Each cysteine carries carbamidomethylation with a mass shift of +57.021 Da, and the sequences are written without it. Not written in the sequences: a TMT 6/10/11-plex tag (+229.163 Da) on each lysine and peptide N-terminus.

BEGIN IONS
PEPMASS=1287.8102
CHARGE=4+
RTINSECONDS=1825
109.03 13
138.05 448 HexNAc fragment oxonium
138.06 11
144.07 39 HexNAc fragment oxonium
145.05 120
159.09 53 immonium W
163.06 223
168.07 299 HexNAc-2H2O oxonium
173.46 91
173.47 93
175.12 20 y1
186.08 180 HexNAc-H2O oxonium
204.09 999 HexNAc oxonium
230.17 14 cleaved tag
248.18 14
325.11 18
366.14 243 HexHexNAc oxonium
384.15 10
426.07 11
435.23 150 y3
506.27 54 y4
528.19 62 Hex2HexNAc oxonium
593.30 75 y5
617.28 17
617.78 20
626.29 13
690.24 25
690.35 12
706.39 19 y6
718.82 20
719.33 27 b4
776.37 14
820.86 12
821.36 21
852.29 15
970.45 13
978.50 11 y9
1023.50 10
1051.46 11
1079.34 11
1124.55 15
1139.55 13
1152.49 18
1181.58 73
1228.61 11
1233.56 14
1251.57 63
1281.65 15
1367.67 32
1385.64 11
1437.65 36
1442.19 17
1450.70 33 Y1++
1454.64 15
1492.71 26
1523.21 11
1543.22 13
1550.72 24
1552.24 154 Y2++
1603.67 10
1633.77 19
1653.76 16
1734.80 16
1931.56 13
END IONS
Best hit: NNCTETVWLWSVGTNISAPYR carrying about 2450 Da of N-glycan of unsettled composition, taking the precursor as the M+1 isotope peak, probability 0.90
Neutral mass: 5147.212 Da

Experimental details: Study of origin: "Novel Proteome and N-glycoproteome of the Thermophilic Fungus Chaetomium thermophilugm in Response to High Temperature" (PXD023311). The sample under study is from Thermochaetoides thermophila. Sample conditions: strain: CGMCC 3.17990; material: mycelium; medium: CCM medium; time: 3 days growth; temperature: 30, 50 and 55 °C mixed in one TMT set; fraction: 15. Digest: trypsin. The mass spectrometer used was Q Exactive Plus, with HCD as the fragmentation method.